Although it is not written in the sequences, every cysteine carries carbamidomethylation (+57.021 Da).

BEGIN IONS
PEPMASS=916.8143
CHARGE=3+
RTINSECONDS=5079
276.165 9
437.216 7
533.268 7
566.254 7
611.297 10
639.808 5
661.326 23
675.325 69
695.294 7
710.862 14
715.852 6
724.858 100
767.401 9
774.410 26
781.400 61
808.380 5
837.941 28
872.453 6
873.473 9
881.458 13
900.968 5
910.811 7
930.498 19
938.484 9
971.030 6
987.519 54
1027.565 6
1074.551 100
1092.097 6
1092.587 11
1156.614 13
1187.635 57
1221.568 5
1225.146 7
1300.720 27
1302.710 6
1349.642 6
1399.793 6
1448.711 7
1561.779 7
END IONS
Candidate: GLEHEEIRQEQVLLSGGVIQQETR (almost certain)
Formula: C116H194N36O41
Error: +0.3 ppm
Explained intensity: 94%
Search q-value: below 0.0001
Observed mass: 2747.421 Da
Residues whose order the peaks leave open: G1-E3, R8-E10, Q21-E22, T23-R24
Peaks accounted for: y2 = 276.165, y4 = 533.268, y5 = 661.326, y6 = 774.410, y7 = 873.473, y8 = 930.498, y9 = 987.519, y10 = 1074.551, y11 = 1187.635, y12 = 1300.720, y13 = 1399.793, y17++ = 971.030, y18++ = 1027.565, y19++ = 1092.097, y20++ = 1156.614, y21++ = 1225.146, b4 = 437.216, b5 = 566.254, b6 = 695.294, b7 = 808.380, b10++ = 611.297, b11 = 1349.642, b11++ = 675.325, b12 = 1448.711, b12++ = 724.858, b13 = 1561.779, b13++ = 781.400, b14++ = 837.941, b15++ = 881.458, b17++ = 938.484, b12-H2O++ = 715.852, b15-H2O++ = 872.453, b16-H2O++ = 900.968, precursor-H2O+++ = 910.811

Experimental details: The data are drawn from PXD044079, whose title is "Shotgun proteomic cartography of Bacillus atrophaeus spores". organism=Bacillus atrophaeus ATCC 9372. Spore proteins briefly migrated on SDS-PAGE, excised as a single band, trypsin digested, and analysed by LC-MS/MS on a Q Exactive HF. Peptides were produced with trypsin as the protease. Instrument of acquisition: Q Exactive HF.